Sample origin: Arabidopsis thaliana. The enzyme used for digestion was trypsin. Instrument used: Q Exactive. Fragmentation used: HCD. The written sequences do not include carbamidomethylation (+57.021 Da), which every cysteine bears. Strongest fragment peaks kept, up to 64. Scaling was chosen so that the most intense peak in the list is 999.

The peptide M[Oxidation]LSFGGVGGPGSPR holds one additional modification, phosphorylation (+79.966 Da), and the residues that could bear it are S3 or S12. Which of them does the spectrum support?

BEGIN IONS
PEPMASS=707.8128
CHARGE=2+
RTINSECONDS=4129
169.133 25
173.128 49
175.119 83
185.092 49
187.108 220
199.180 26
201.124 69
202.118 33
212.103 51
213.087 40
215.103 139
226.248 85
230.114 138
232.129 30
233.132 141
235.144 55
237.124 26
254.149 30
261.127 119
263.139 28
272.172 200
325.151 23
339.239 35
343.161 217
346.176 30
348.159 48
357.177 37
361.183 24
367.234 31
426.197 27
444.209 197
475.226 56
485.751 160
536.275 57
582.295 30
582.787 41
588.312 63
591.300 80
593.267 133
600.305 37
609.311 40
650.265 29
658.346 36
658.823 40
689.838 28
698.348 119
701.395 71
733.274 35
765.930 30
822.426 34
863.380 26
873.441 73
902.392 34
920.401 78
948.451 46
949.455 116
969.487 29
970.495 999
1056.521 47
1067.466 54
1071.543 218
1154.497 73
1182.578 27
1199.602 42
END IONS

With the modification at S12, the peptide reads M[Oxidation]LSFGGVGGPGS[Phospho]PR. The observation of b3+ at 348.159, y10+ at 920.401 and y11+ at 1067.466 is consistent with S12 and inconsistent with S3.

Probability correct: 0.99
Identified fragments:
272.172: y2+
233.132: a2+
261.127: b2+
175.119: y1+
920.401: y10+
1154.497: y12+
1067.466: y11+
212.103: GGP internal
348.159: b3+
1056.521: y12-H3PO4+
658.823: prec-H3PO4++
609.311: y7-H3PO4+
902.392: y10-H2O+
822.426: y10-H3PO4+
969.487: y11-H3PO4+
650.265: y6+
863.380: y9+